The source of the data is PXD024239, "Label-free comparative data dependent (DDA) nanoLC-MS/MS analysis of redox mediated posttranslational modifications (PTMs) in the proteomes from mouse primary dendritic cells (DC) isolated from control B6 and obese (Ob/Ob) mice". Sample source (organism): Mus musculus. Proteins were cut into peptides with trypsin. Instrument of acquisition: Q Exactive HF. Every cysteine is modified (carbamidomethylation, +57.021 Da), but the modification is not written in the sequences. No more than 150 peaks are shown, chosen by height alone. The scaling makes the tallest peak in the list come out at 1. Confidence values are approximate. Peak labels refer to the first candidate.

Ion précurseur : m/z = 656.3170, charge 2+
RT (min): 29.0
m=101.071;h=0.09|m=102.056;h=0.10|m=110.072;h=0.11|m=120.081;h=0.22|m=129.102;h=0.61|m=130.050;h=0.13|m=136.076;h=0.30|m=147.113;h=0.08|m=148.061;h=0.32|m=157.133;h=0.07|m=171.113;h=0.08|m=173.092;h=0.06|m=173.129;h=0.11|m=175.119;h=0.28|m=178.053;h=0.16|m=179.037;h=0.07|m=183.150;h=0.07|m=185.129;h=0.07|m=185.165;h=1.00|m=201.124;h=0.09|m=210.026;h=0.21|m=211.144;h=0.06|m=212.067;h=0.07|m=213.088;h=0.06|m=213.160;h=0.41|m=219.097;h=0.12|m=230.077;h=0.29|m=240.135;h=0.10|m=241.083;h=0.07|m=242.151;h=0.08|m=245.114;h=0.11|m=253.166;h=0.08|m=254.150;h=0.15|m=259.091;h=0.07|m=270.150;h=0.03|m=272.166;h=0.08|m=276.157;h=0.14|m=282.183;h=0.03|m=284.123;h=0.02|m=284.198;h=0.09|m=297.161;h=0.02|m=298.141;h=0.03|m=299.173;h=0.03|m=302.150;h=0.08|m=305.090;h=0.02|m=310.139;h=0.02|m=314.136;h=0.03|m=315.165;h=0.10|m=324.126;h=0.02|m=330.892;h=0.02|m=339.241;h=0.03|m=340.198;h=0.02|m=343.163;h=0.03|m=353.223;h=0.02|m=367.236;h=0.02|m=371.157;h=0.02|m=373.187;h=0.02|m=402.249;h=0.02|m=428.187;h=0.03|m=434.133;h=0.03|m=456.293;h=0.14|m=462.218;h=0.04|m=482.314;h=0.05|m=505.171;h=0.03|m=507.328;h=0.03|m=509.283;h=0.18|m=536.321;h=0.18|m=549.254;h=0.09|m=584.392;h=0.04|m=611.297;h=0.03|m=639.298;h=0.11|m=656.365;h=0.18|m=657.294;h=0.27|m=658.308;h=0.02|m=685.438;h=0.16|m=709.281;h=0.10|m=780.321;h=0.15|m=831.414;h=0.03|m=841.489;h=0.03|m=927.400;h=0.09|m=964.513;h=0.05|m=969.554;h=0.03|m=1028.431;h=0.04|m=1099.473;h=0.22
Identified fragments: 185.165 is a2, 213.160 is b2, 148.061 is y1, 1099.473 is y10, 120.081 is imm F, 780.321 is y7, 276.157 is y2, 130.050 is y1-H2O, 315.165 is GEK internal, 709.281 is y6, 102.056 is imm E, 927.400 is y8, 284.198 is b3, 549.254 is y5, 1028.431 is y9, 462.218 is y4, 434.133 is CSGE internal, 367.236 is b4-H2O, 305.090 is CSG internal
Interpretation: VIATFACSGEKE
Conf.: near certain
Not ruled out: none found
Formula: C56H90N14O20S | Calculated monoisotopic mass: 1310.6177 Da | Mass error: +1.4 ppm | Explained intensity: 36% | Bond coverage: 9 of 11 | Protein match: 4-trimethylaminobutyraldehyde dehydrogenase (Aldh9a1, Q9JLJ2) | Position in protein: 39-50 | Residues the ladder does not order: V1-I2, G9-E10